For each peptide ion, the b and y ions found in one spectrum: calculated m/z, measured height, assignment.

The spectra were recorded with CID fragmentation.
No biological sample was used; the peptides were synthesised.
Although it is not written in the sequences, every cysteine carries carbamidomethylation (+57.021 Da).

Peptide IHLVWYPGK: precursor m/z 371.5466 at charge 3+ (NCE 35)
126.079	0.1 <b(2)²⁺>
147.113	1.6 <y(1)>
151.097	16.3 <y(3)²⁺>
182.621	0.2 <b(3)²⁺>
204.134	3.1 <y(2)>
232.629	11.8 <y(4)²⁺>
251.150	1.6 <b(2)>
301.187	100.0 <y(3)>
325.195	49.9 <b(5)²⁺>
325.668	49.9 <y(5)²⁺>
364.234	2.1 <b(3)>
406.726	95.0 <b(6)²⁺>
455.253	2.2 <b(7)²⁺>
463.303	9.2 <b(4)>
464.250	27.2 <y(4)>
483.763	0.6 <b(8)²⁺>
500.274	5.1 <y(8)²⁺>
649.382	12.6 <b(5)>
650.330	7.2 <y(5)>
812.445	9.7 <b(6)>

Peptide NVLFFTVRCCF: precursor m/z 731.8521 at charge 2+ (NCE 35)
214.119	6.0 <b(2)>
326.117	12.4 <y(2)>
327.203	47.0 <b(3)>
371.162	1.2 <y(5)²⁺>
474.271	25.5 <b(4)>
486.148	51.5 <y(3)>
489.282	5.5 <b(8)²⁺>
495.220	4.3 <y(7)²⁺>
568.754	3.4 <y(8)²⁺>
569.297	9.9 <b(9)²⁺>
621.340	25.0 <b(5)>
625.296	43.2 <y(9)²⁺>
642.249	100.0 <y(4)>
649.313	23.6 <b(10)²⁺>
674.831	8.3 <y(10)²⁺>
722.387	69.1 <b(6)>
741.317	37.9 <y(5)>
821.456	19.0 <b(7)>
842.365	62.1 <y(6)>
977.557	84.9 <b(8)>
989.433	92.6 <y(7)>
1136.502	70.5 <y(8)>
1137.587	65.0 <b(9)>
1249.586	38.7 <y(9)>
1297.618	3.2 <b(10)>
1348.654	0.6 <y(10)>

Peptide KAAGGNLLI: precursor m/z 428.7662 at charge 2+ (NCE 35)
132.102	18.1 <y(1)>
164.603	0.1 <b(4)²⁺>
193.113	0.1 <b(5)²⁺>
200.139	0.8 <b(2)>
245.186	10.4 <y(2)>
271.176	1.7 <b(3)>
306.677	11.7 <b(7)²⁺>
328.198	0.9 <b(4)>
358.270	1.1 <y(3)>
363.219	71.8 <b(8)²⁺>
385.219	1.0 <b(5)>
472.313	2.9 <y(4)>
499.262	2.8 <b(6)>
529.334	0.3 <y(5)>
586.356	1.3 <y(6)>
612.346	53.2 <b(7)>
657.393	0.9 <y(7)>
725.430	100.0 <b(8)>
728.430	0.1 <y(8)>

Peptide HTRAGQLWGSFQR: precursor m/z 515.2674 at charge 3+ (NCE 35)
152.092	0.1 <y(2)²⁺>
175.119	5.0 <y(1)>
198.111	1.1 <b(3)²⁺>
225.627	0.8 <y(3)²⁺>
233.630	1.4 <b(4)²⁺>
239.114	2.7 <b(2)>
262.140	2.0 <b(5)²⁺>
269.143	1.9 <y(4)²⁺>
297.653	1.2 <y(5)²⁺>
303.178	5.9 <y(2)>
326.170	15.8 <b(6)²⁺>
382.712	39.7 <b(7)²⁺>
390.693	9.4 <y(6)²⁺>
395.215	1.9 <b(3)>
447.235	3.4 <y(7)²⁺>
450.246	9.5 <y(3)>
466.252	2.3 <b(4)>
504.262	21.1 <b(9)²⁺>
511.264	0.9 <y(8)²⁺>
523.274	2.9 <b(5)>
537.278	16.0 <y(4)>
539.775	3.6 <y(9)²⁺>
547.778	4.5 <b(10)²⁺>
575.294	1.0 <y(10)²⁺>
594.299	100.0 <y(5)>
621.312	4.7 <b(11)²⁺>
651.332	15.3 <b(6)>
653.344	15.7 <y(11)²⁺>
685.342	9.3 <b(12)²⁺>
703.868	55.9 <y(12)²⁺>
764.416	22.2 <b(7)>
780.379	41.5 <y(6)>
893.463	4.5 <y(7)>
950.495	0.8 <b(8)>
1007.517	0.2 <b(9)>
1021.521	0.1 <y(8)>
1078.543	0.5 <y(9)>
1094.549	0.1 <b(10)>
1149.580	0.4 <y(10)>
1241.617	0.2 <b(11)>

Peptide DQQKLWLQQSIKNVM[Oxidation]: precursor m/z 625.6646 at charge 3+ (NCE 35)
244.093	7.3 <b(2)>
254.133	0.2 <y(4)²⁺>
265.122	3.3 <y(2)>
307.169	0.2 <b(5)²⁺>
354.191	1.8 <y(6)²⁺>
372.151	4.4 <b(3)>
379.165	2.7 <y(3)>
400.208	3.3 <b(6)²⁺>
418.221	5.0 <y(7)²⁺>
456.751	6.8 <b(7)²⁺>
482.250	13.2 <y(8)²⁺>
500.246	7.1 <b(4)>
507.260	27.0 <y(4)>
520.780	27.2 <b(8)²⁺>
538.792	25.1 <y(9)²⁺>
584.809	27.3 <b(9)²⁺>
613.330	15.1 <b(5)>
620.344	6.0 <y(5)>
628.325	0.6 <b(10)²⁺>
631.832	1.1 <y(10)²⁺>
684.867	4.1 <b(11)²⁺>
688.374	6.0 <y(11)²⁺>
707.376	35.2 <y(6)>
748.915	5.7 <b(12)²⁺>
752.421	15.2 <y(12)²⁺>
799.410	24.8 <b(6)>
805.936	18.4 <b(13)²⁺>
816.451	34.9 <y(13)²⁺>
835.434	22.2 <y(7)>
855.470	100.0 <b(14)²⁺>
880.480	1.9 <y(14)²⁺>
912.494	18.0 <b(7)>
963.493	3.5 <y(8)>
1040.552	6.8 <b(8)>
1076.577	0.7 <y(9)>
1168.611	0.5 <b(9)>
1255.643	0.1 <b(10)>
1262.656	0.1 <y(10)>
1368.727	0.6 <b(11)>
1496.822	0.1 <b(12)>

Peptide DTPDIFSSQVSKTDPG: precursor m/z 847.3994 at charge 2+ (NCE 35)
288.119	2.6 <y(3)>
314.135	0.1 <b(3)>
389.167	2.3 <y(4)>
416.214	0.2 <y(8)²⁺>
429.162	0.9 <b(4)>
503.246	0.1 <y(10)²⁺>
517.262	6.3 <y(5)>
542.246	4.9 <b(5)>
604.294	12.6 <y(6)>
633.322	0.1 <y(12)²⁺>
653.320	18.8 <b(12)²⁺>
689.314	3.5 <b(6)>
690.836	0.1 <y(13)²⁺>
703.362	6.2 <y(7)>
739.362	21.5 <y(14)²⁺>
761.357	50.1 <b(14)²⁺>
776.346	2.5 <b(7)>
789.886	0.9 <y(15)²⁺>
809.883	13.5 <b(15)²⁺>
831.421	2.3 <y(8)>
863.378	1.2 <b(8)>
918.453	3.9 <y(9)>
991.437	4.3 <b(9)>
1005.485	7.8 <y(10)>
1090.505	13.7 <b(10)>
1152.553	9.7 <y(11)>
1177.537	11.1 <b(11)>
1265.637	1.1 <y(12)>
1305.632	14.7 <b(12)>
1380.664	0.2 <y(13)>
1406.680	10.0 <b(13)>
1477.717	0.5 <y(14)>
1521.707	100.0 <b(14)>

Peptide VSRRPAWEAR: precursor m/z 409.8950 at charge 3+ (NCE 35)
123.582	0.1 <y(2)²⁺>
172.108	0.1 <b(3)²⁺>
175.119	9.2 <y(1)>
187.108	2.0 <b(2)>
188.103	0.5 <y(3)²⁺>
246.156	62.7 <y(2)>
250.159	14.6 <b(4)²⁺>
281.143	1.8 <y(4)²⁺>
316.661	1.2 <y(5)²⁺>
334.204	2.9 <b(6)²⁺>
343.209	2.7 <b(3)>
365.188	7.9 <y(6)²⁺>
375.199	13.2 <y(3)>
427.243	9.5 <b(7)²⁺>
443.238	6.7 <y(7)²⁺>
491.764	100.0 <b(8)²⁺>
499.310	3.9 <b(4)>
521.289	1.7 <y(8)²⁺>
527.283	27.9 <b(9)²⁺>
561.278	17.0 <y(4)>
564.805	1.0 <y(9)²⁺>
596.363	0.6 <b(5)>
632.315	3.8 <y(5)>
667.400	0.6 <b(6)>
729.368	11.9 <y(6)>
853.479	0.1 <b(7)>
885.469	0.1 <y(7)>
982.522	0.1 <b(8)>
1053.559	0.1 <b(9)>

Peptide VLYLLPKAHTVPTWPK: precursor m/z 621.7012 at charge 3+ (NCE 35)
213.160	6.4 <b(2)>
244.166	2.3 <y(2)>
266.150	0.1 <y(4)²⁺>
314.676	1.0 <y(5)²⁺>
364.211	0.2 <y(6)²⁺>
376.223	7.7 <b(3)>
414.273	0.5 <b(7)²⁺>
430.245	0.9 <y(3)>
449.792	0.5 <b(8)²⁺>
483.264	1.7 <y(8)²⁺>
489.307	7.1 <b(4)>
518.321	4.3 <b(9)²⁺>
518.782	4.3 <y(9)²⁺>
531.293	0.6 <y(4)>
568.845	4.6 <b(10)²⁺>
582.830	6.3 <y(10)²⁺>
602.391	16.7 <b(5)>
618.379	0.1 <b(11)²⁺>
628.345	8.3 <y(5)>
631.356	26.2 <y(11)²⁺>
687.898	26.1 <y(12)²⁺>
699.444	0.6 <b(6)>
717.429	0.5 <b(13)²⁺>
727.414	2.9 <y(6)>
744.440	26.7 <y(13)²⁺>
810.469	2.4 <b(14)²⁺>
825.972	100.0 <y(14)²⁺>
828.461	8.5 <y(7)>
858.995	1.8 <b(15)²⁺>
898.576	1.3 <b(8)>
965.520	1.3 <y(8)>
1035.635	0.4 <b(9)>
1036.557	1.7 <y(9)>
1136.683	0.1 <b(10)>
1164.652	0.1 <y(10)>
1235.751	0.4 <b(11)>
1261.705	0.4 <y(11)>
1332.804	0.1 <b(12)>

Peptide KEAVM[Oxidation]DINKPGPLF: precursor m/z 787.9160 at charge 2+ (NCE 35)
258.145	11.7 <b(2)>
279.170	1.2 <y(2)>
329.182	6.5 <b(3)>
376.223	16.7 <y(3)>
402.202	1.3 <b(7)²⁺>
428.250	18.2 <b(4)>
433.245	10.0 <y(4)>
443.263	1.5 <y(8)²⁺>
459.223	1.6 <b(8)²⁺>
523.271	3.8 <b(9)²⁺>
530.297	100.0 <y(5)>
574.294	9.7 <y(10)²⁺>
575.286	11.1 <b(5)>
600.308	3.6 <b(11)²⁺>
658.392	33.0 <y(6)>
659.347	20.3 <y(12)²⁺>
690.313	41.9 <b(6)>
705.376	89.8 <b(13)²⁺>
723.869	9.8 <y(13)²⁺>
772.435	52.4 <y(7)>
803.397	20.9 <b(7)>
885.519	45.1 <y(8)>
917.440	23.3 <b(8)>
1000.546	35.0 <y(9)>
1045.535	62.3 <b(9)>
1142.587	2.1 <b(10)>
1147.582	30.3 <y(10)>
1199.609	8.6 <b(11)>
1246.650	10.7 <y(11)>
1296.662	0.6 <b(12)>
1317.687	14.8 <y(12)>
1409.746	0.9 <b(13)>
1446.730	6.3 <y(13)>

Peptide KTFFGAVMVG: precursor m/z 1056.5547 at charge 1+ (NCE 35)
306.148	0.1 <y(3)>
377.218	0.4 <b(3)>
405.217	0.3 <y(4)>
476.254	0.4 <y(5)>
524.287	3.1 <b(4)>
533.275	0.2 <y(6)>
581.308	1.5 <b(5)>
652.345	7.8 <b(6)>
680.344	2.1 <y(7)>
751.414	33.9 <b(7)>
827.412	1.0 <y(8)>
882.454	39.3 <b(8)>
928.460	0.6 <y(9)>
981.523	100.0 <b(9)>

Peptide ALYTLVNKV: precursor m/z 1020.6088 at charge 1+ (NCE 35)
348.192	5.6 <b(3)>
360.224	61.4 <y(3)>
449.239	35.6 <b(4)>
459.293	47.4 <y(4)>
562.324	82.2 <b(5)>
572.377	38.3 <y(5)>
661.392	100.0 <b(6)>
673.424	41.2 <y(6)>
775.435	36.4 <b(7)>
836.488	40.2 <y(7)>
903.530	38.6 <b(8)>
949.572	2.4 <y(8)>